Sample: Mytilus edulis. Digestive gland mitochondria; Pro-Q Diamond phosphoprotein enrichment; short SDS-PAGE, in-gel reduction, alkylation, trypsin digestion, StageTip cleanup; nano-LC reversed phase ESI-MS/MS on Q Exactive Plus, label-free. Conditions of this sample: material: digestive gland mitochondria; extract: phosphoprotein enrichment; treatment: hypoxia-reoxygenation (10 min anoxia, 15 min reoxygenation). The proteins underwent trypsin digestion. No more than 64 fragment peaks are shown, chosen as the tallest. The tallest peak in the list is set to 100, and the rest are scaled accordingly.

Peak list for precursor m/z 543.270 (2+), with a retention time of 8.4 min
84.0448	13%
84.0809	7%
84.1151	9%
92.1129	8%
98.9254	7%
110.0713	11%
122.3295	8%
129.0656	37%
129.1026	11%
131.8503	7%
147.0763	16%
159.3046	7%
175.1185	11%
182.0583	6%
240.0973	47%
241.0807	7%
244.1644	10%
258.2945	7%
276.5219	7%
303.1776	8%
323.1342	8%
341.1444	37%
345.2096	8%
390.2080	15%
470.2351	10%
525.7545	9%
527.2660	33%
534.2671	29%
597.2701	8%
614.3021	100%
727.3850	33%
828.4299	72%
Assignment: EQTLSHSQR
Confidence in the match: 99%
Mods: none
Monoisotopic mass: 1084.5261 Da
Bonds covered: 7 of 8
Protein match: TLN (MEDL_3174, A0A8S3Q0V7)
Protein positions: 444-452
Protein's organism: Mytilus edulis
Peak assignments:
Imm-E-H2O: 84.04
Imm-H: 110.07
y1: 175.12
b2-H2O: 240.10
b2-NH3: 241.08
y2: 303.18
b3-H2O: 341.14
y3: 390.21
y8-NH3++: 470.24
y4: 527.27
precursor-H2O++: 534.27
y5-NH3: 597.27
y5: 614.30
y6: 727.39
y7: 828.43